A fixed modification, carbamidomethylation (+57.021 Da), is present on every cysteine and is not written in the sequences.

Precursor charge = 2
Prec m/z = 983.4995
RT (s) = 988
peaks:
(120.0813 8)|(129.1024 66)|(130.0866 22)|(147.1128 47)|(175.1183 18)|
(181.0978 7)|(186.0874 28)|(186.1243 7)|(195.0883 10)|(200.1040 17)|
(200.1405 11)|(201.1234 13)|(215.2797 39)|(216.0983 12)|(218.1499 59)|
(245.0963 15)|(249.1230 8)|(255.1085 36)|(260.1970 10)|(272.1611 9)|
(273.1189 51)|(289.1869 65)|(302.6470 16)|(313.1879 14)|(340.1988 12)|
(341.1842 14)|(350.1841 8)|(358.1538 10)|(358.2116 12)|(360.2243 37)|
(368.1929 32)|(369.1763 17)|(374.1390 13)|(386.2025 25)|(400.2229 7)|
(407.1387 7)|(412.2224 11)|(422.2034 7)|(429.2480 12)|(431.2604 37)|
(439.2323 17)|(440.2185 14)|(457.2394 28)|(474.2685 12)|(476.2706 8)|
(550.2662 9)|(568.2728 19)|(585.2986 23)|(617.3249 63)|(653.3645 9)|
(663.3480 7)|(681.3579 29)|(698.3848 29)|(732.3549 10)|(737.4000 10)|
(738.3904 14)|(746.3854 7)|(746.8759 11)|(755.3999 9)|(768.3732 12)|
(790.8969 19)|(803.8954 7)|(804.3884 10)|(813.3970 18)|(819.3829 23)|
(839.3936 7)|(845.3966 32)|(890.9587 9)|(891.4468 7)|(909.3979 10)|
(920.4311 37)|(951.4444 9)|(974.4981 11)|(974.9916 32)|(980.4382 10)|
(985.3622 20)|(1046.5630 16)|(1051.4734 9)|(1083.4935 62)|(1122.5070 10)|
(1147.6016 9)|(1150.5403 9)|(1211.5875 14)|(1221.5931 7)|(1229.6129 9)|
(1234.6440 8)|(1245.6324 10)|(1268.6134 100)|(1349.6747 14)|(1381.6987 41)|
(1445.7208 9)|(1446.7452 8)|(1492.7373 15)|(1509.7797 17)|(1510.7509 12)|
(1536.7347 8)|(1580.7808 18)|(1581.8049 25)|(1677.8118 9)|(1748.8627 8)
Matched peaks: y1 +K (147.1128) | y2 +A (218.1499) | y3 +A (289.1869) | y4 +A (360.2243) | y5 +A (431.2604) | y7 +GE (617.3249) | y8 +D (732.3549) | y9 +S (819.3829) | y10 +T (920.4311) | y11 +Y (1083.4935) | y12 +K (1211.5875) | y13 +G (1268.6134) | y14 +L (1381.6987) | y16 +AQ (1580.7808) | y16++ (790.8969) | y18++ +SL (890.9587) | b2 +AN (186.0874) | b3 +S (273.1189) | b4 +L (386.2025) | b5 +A (457.2394) | b6 +Q (585.2986) | b7 +L (698.3848) | b8 +G (755.3999) | b10 +KY (1046.5630) | b11 +T (1147.6016) | b12 +S (1234.6440) | b13 +D (1349.6747) | b15++ +GE (768.3732) | b16++ +A (803.8954) | b17 +A (1677.8118) | b18 +A (1748.8627) | y1-H2O (129.1024) | y1-NH3 (130.0866) | y2-H2O (200.1405) | y2-NH3 (201.1234) | y3-NH3 (272.1611) | y15-NH3 (1492.7373) | y15-H2O++ (746.3854) | y15-NH3++ (746.8759) | b3-H2O (255.1085) | b4-H2O (368.1929) | b4-NH3 (369.1763) | b5-H2O (439.2323) | b5-NH3 (440.2185) | b6-NH3 (568.2728) | b7-NH3 (681.3579) | b8-H2O (737.4000) | a5 (429.2480) | parent-H2O++ (974.4981) | parent-NH3++ (974.9916) | internal GK (186.1243) | internal AQ (200.1040) | internal LAQ (313.1879)
Proposed sequence: ANSLAQLGKYTSDGEAAAAK
Match confidence: secure, 99%
Formula: C83H136N24O31 | Matched intensity: 70% | Cleavages seen: 17 of 19 | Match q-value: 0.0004 | Observed mass: 1964.984 Da

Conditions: The material is from Brachypodium distachyon. Sample details: material: leaf; health: healthy; extract: co-immunoprecipitation eluate, in-gel trypsin digest. Enzyme: trypsin. Instrument = Q Exactive HF; fragmentation = HCD.